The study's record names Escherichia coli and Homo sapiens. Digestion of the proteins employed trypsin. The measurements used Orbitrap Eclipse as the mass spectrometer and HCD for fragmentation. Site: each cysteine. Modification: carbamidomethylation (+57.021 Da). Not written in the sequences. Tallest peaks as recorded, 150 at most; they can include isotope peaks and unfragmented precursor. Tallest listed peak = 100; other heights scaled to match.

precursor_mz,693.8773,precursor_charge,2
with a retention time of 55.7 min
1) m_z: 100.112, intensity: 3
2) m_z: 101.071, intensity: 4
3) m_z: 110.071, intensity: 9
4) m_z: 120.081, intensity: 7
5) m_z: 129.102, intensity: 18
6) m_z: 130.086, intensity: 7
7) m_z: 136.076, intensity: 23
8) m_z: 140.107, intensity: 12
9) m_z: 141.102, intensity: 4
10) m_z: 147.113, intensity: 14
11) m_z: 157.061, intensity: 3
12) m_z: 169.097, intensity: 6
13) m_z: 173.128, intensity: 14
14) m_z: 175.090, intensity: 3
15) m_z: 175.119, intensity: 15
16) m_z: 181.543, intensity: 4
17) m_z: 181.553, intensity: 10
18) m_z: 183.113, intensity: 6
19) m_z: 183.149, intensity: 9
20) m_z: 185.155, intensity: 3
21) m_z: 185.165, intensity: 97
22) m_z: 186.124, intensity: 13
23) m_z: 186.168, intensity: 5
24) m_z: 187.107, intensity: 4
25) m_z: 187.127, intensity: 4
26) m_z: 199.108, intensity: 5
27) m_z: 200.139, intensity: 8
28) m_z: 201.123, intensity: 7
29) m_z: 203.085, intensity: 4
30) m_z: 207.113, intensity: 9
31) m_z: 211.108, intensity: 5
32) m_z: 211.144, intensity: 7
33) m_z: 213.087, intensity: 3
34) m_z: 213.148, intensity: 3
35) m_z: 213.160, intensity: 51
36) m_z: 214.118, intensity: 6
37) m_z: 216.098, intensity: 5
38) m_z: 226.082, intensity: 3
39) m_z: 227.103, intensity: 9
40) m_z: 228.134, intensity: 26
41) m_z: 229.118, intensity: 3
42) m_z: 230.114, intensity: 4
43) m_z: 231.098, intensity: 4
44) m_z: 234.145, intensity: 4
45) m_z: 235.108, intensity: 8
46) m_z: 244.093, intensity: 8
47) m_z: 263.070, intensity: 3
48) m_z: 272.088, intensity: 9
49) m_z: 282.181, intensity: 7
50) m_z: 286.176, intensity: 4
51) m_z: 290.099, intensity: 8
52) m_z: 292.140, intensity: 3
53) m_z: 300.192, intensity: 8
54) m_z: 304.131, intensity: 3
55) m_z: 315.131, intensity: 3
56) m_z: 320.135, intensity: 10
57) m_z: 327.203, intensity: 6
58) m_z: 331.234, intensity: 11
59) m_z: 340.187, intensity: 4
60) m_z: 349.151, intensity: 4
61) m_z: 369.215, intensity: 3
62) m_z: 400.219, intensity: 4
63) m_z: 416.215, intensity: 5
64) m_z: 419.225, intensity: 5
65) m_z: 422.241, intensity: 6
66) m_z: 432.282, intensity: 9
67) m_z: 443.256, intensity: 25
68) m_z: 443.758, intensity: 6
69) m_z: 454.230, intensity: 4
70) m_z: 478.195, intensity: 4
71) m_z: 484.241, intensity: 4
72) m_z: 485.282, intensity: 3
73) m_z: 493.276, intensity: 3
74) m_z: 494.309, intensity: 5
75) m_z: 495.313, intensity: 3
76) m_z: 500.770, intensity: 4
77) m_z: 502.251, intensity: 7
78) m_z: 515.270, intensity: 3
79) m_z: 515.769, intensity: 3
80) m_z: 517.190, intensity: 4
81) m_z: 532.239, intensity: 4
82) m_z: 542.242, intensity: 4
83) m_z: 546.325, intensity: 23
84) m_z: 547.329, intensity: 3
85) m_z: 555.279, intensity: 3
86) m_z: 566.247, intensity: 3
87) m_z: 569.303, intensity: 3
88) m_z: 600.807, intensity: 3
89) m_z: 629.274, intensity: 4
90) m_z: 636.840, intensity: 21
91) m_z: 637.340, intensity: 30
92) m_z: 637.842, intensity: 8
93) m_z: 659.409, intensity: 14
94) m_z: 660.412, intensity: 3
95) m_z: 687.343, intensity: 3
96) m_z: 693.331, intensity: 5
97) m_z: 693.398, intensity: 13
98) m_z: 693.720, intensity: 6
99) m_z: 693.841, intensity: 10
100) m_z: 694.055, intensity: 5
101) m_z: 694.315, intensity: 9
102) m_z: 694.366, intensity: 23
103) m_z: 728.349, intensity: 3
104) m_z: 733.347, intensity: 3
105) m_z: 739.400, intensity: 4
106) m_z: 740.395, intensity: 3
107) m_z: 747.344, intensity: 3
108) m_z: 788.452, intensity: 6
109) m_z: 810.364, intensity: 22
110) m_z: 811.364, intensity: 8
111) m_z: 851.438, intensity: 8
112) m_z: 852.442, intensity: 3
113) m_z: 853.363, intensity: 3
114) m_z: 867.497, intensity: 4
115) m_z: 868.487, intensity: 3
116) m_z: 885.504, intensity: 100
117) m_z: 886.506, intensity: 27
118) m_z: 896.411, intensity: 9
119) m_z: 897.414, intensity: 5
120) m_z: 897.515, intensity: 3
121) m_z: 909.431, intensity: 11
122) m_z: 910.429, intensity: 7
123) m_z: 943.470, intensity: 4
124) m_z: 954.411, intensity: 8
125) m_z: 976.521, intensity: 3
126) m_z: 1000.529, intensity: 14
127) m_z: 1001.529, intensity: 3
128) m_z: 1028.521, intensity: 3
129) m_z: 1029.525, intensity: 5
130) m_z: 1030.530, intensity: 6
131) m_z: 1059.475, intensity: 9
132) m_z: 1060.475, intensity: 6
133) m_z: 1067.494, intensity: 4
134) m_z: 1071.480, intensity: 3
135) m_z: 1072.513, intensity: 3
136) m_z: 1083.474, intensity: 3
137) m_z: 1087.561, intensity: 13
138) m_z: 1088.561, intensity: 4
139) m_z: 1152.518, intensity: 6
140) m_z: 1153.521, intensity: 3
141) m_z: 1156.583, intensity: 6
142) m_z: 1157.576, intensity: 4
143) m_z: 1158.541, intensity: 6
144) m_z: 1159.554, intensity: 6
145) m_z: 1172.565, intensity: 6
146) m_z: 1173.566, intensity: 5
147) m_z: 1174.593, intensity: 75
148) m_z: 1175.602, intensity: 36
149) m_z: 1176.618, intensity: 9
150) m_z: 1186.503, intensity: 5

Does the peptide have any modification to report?
Yes, propionylation on K11.

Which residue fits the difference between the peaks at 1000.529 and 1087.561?
Here the gap is 87.032, a match for serine (S) with its residue mass of 87.032.

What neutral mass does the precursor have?
1385.740 Da, i.e. (m/z − 1.00728) × 2.

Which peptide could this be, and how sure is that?
1. LVSSDPEINTK[Propionyl]K (90%)

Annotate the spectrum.
y1-H2O 129.102
y1-NH3 130.086
y1 147.113
internal VS-H2O 169.097
a2 185.165
a2 isotope 186.168
internal VS 187.107
internal PE-CO 199.108
internal IN-CO 200.139
internal DP 213.087
b2 213.160
internal NT 216.098
internal PE 227.103
internal IN 228.134
internal SSD-H2O 272.088
b3-H2O 282.181
internal TK[Propionyl] 286.176
internal SSD 290.099
b3 300.192
y2 331.234
internal PEI 340.187
b4-H2O 369.215
internal NTK[Propionyl] 400.219
y3 432.282
y7++ 443.256
y7++ isotope 443.758
internal PEIN 454.230
b5-H2O 484.241
y8++ 500.770
b5 502.251
y4 546.325
y4 isotope 547.329
internal PEINT 555.279
y11++ 637.340
y11++ isotope 637.842
y5 659.409
y5 isotope 660.412
b7 728.349
internal PEINTK[Propionyl] 739.400
y6 788.452
y7-H2O 867.497
y7 885.504
y7 isotope 886.506
y8 1000.529
y8 isotope 1001.529
y9 1087.561
y9 isotope 1088.561
y10-H2O 1156.583
y10-H2O isotope 1157.576
y10 1174.593
y10 isotope 1175.602

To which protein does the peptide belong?
Nuclear migration protein nudC (NUDC, Q9Y266, Homo sapiens), residues 257 to 268.